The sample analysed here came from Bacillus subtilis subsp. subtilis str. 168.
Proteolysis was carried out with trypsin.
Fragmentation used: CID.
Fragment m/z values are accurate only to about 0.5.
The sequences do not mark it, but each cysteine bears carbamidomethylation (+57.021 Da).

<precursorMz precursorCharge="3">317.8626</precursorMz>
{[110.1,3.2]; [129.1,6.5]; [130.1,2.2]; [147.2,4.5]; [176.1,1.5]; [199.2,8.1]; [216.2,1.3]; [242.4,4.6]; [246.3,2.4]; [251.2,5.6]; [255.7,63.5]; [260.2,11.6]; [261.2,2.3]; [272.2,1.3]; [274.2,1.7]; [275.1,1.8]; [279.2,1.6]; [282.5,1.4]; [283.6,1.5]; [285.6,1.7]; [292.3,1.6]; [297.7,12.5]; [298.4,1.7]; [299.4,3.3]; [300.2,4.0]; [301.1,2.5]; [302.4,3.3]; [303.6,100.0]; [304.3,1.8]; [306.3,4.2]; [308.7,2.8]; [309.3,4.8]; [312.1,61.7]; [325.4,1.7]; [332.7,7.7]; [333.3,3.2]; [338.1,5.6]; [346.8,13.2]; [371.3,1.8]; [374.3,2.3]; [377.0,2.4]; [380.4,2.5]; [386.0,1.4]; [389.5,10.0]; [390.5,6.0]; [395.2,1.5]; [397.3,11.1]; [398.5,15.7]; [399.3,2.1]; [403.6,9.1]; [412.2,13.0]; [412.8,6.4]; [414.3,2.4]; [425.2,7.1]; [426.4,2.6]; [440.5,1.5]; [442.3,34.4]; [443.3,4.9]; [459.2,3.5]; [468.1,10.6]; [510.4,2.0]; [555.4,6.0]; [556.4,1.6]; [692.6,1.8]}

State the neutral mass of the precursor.
950.566 Da; that is (m/z − 1.00728) times 3.

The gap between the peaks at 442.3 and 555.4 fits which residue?
The spacing comes out at 113.1. That corresponds to leucine or isoleucine (L/I), residue mass 113.1.

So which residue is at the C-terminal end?
Lysine [K].

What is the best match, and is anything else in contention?
1. (carb)-LRELHLK | fairly high

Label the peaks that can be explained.
147.2: y1, 260.2: y2, 397.3: y3, 199.2: y3 2+, 510.4: y4, 255.7: y4 2+, 398.5: y6 2+, 442.3: b3, 555.4: b4, 346.8: b5 2+, 403.6: b6 2+, 389.5: y6-H2O 2+, 425.2: b3-NH3, 414.3: a3, 312.1: precursor-H2O 3+, 110.1: imm(H), 426.4: b3-NH3 isotope, 443.3: b3 isotope, 556.4: b4 isotope

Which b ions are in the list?
b3, b4, b5 and b6.